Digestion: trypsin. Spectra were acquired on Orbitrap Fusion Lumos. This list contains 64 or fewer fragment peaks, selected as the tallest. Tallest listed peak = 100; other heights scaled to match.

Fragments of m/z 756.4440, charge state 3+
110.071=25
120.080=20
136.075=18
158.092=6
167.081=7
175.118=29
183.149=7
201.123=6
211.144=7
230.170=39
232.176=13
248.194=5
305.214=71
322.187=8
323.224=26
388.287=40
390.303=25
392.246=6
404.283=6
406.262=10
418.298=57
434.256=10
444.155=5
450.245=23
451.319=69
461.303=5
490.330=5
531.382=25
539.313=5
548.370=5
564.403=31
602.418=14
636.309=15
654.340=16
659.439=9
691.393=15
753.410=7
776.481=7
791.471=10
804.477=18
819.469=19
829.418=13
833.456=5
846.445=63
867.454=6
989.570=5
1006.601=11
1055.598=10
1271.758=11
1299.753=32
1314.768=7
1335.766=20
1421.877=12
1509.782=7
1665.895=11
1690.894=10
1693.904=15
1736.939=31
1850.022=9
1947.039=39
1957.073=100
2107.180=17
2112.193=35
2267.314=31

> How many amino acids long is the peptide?
A total of 15 residues.

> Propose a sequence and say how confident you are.
[TMTpro]-LIAGC[Carbamidomethyl]IGK[TMTpro]PLGEQFR
ID confidence: confident, 99%
Competing matches: nothing close

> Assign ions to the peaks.
tag ion at 305.214; y(7) at 846.445; b(1) at 418.298; precursor at 2267.314; y(13) at 1736.939; y(1) at 175.118; b(2) at 531.382; a(1) at 390.303; y(3) at 450.245; y(9) at 1335.766; imm. F at 120.080; b(5) at 819.469; y(5) at 636.309; b(3) at 602.418; y(7)-NH3 at 829.418; b(8) at 1421.877; y(12) at 1665.895; a(5) at 791.471; y(14) at 1850.022; b(4) at 659.439; y(2) at 322.187; y(1)-NH3 at 158.092; y(12)++ at 833.456; b(7) at 989.570

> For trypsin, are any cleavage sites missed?
Count: 0.

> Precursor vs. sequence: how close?
The error is -0.7 ppm relative to the theoretical m/z of 756.4445.

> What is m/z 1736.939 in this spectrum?
m/z 1736.939 is identified as y(13), representing the last 13 residues (AGCIGKPLGEQFR), charge 1+.